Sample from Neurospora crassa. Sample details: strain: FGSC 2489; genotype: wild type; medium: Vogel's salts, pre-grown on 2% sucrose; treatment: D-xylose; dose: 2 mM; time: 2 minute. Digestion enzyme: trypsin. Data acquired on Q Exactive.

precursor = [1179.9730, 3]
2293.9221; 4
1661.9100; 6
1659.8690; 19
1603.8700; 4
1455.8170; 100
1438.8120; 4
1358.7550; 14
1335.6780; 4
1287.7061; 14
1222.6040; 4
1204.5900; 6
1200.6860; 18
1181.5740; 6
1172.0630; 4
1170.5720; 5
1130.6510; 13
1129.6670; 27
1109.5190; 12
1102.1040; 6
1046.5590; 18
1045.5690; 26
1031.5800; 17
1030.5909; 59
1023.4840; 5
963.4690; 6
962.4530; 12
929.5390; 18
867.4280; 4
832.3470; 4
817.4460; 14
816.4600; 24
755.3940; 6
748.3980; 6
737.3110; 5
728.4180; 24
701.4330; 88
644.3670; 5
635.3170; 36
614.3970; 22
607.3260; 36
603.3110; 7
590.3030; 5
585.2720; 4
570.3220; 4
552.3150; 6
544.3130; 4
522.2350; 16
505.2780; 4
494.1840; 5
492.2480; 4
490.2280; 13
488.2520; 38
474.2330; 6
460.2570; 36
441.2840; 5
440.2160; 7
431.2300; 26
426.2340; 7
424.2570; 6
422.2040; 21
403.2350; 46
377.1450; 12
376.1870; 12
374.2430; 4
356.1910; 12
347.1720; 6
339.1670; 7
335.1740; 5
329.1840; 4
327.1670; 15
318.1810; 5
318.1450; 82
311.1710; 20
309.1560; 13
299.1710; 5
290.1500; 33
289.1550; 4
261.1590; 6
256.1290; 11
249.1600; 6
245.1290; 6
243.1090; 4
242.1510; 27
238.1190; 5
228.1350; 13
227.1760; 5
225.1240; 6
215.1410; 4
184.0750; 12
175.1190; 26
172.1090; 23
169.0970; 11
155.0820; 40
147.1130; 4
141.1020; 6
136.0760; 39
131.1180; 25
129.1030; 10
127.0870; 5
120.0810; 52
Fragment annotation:
y1 +R	175.1190
y5	614.3970
y6 +S	701.4330
y7 +D	816.4600
y8 +L	929.5390
y9 +T	1030.5909
y10 +V	1129.6670
y11 +A	1200.6860
y12 +S	1287.7061
y12²⁺	644.3670
y13 +A	1358.7550
y14 +P	1455.8170
y14²⁺	728.4180
y20²⁺	1045.5690
y21²⁺ +L	1102.1040
b2 +LQ	242.1510
b3 +G	299.1710
b4 +G	356.1910
b6 +LT	570.3220
b9 +YND	962.4530
b10 +F	1109.5190
b11 +L	1222.6040
b12 +L	1335.6780
y14-NH3	1438.8120
b2-NH3	225.1240
b4-NH3	339.1670
b6-H2O	552.3150
b11-H2O	1204.5900
PG-CO internal	127.0870
PA-CO internal	141.1020
PG internal	155.0820
PA internal	169.0970
LL internal	227.1760
GGL internal	228.1350
PAS-H2O internal	238.1190
QGG internal	243.1090
FP internal	245.1290
PAS internal	256.1290
FL internal	261.1590
PGY internal	318.1450
IGF internal	318.1810
PASA internal	327.1670
GGLT internal	329.1840
FLL internal	374.2430
DFL internal	376.1870
NDF internal	377.1450
PASAV internal	426.2340
LPGY internal	431.2300
PGYIG internal	488.2520
NDFL internal	490.2280
LTYN internal	492.2480
TYND internal	494.1840
PGYIGF internal	635.3170
F immonium	120.0810
Y immonium	136.0760
Best hit: LQGGLTYNDFLLLPGYIGFPASAVTLDSPITKR (confident, 99%)
PTMs: none
Monoisotopic mass: 3536.8919 Da
Precursor error: +1.5 ppm
Share of listed intensity explained: 67%
Protein match: Inosine-5'-monophosphate dehydrogenase (NCU03117, Q7SFX7)
Residues: 38-70
Protein's organism: Neurospora crassa
Order not fixed by the main ion series: L1-Q2, L5-T6, Y7-D9, P14-F19, P29-K32